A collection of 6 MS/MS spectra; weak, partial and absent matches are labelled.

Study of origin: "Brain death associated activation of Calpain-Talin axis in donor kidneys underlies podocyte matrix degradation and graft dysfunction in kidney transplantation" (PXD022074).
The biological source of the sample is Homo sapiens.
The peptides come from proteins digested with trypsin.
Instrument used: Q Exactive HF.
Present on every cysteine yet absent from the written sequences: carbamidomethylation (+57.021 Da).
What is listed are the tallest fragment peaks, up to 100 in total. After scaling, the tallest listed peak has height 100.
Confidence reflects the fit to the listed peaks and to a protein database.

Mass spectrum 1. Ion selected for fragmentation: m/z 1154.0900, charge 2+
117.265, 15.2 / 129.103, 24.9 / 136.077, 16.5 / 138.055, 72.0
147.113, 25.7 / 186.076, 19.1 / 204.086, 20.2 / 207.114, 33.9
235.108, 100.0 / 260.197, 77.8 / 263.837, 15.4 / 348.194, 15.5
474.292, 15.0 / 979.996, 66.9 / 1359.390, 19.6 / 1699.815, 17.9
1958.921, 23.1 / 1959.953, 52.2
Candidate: AYIPNFESGRNNLVQEVDLK isolated at M+1 [more likely than not]; alternatively AYIPNFESGRN(deam)NLVQEVDLK [less likely]; alternatively AYIPN(deam)FESGRNNLVQEVDLK [less likely]
Matched peaks, taking the likeliest candidate: y1 147.113, y2 260.197, y4 474.292, y17^2 979.996, b2 235.108, b3 348.194, y1-H2O 129.103, a2 207.114, Y immonium 136.077

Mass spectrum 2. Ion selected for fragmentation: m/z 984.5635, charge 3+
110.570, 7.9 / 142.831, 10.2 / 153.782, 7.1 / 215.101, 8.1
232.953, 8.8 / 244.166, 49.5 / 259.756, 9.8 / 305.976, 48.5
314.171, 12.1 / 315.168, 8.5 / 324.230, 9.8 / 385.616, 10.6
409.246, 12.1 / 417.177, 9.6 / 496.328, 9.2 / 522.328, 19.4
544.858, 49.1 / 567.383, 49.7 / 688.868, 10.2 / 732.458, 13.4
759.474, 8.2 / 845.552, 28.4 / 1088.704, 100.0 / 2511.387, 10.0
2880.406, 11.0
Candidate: VDVMAAN(deam)GVIHMLDGILLPPTILPILPK [about even]; alternatively VDVMAANGVIHMLDGILLPPTILPILPK isolated at M+1 [less likely]
Matched peaks, taking the likeliest candidate: y2 244.166, y5 567.383, y9^2 496.328, y10 1088.704, y10^2 544.858, b2 215.101, b3 314.171, int LLP 324.230, int LPPT 409.246, int DVMA 417.177, int PPTIL 522.328

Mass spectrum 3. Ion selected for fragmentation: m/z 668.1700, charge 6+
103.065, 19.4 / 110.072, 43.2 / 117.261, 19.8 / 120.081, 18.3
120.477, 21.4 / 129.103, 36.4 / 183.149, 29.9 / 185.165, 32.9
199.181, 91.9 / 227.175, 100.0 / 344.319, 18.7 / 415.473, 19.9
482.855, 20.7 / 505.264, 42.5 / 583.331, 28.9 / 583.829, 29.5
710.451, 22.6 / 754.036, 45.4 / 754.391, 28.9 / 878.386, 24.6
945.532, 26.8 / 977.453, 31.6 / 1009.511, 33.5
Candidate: KYADGEVDVVVLEDPLPGGKGHDSTEEPPLFSSHKPR isolated at M+2 [about even]
Matched peaks: y10^2 583.331, y21^3 754.036, b8 878.386, b9 977.453, y13-NH3^2 754.391, H immonium 110.072, F immonium 120.081, y10^2 M+1 583.829

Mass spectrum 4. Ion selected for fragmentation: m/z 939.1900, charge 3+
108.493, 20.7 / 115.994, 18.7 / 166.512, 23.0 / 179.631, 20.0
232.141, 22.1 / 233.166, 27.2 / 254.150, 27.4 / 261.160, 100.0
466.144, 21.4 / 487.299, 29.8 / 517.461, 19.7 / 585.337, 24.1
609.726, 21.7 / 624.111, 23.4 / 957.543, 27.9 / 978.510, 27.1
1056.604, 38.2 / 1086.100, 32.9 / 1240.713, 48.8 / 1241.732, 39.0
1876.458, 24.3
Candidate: LFLASLAAAGSGTDAQVALVNEVKAALGR isolated at M+2 [highly likely]
Molecular formula: C124H209N35O39
Matched peaks: y2 232.141, y5 487.299, y9 957.543, y10 1056.604, y12 1240.713, y20^2 978.510, b2 261.160, a2 233.166

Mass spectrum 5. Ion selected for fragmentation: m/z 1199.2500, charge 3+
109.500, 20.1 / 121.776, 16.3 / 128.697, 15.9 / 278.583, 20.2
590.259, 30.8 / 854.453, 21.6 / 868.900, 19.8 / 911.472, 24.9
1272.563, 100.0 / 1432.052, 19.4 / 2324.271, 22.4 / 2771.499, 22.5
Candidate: GDVDVSLPKLEGDLTGPSVDVEVPDVELECPDAK isolated at M+2 [about even]
Matched peaks: y5 590.259, y11 1272.563, b9 911.472

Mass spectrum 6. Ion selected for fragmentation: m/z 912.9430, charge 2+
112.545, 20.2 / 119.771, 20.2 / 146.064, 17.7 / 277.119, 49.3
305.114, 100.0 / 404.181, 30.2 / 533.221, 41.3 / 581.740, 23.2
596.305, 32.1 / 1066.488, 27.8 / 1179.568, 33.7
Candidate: (ac)-DFVEILDGGHEDAPLR [about even]
Matched peaks: y10 1066.488, y11 1179.568, b2 305.114, b3 404.181, b4 533.221, a2 277.119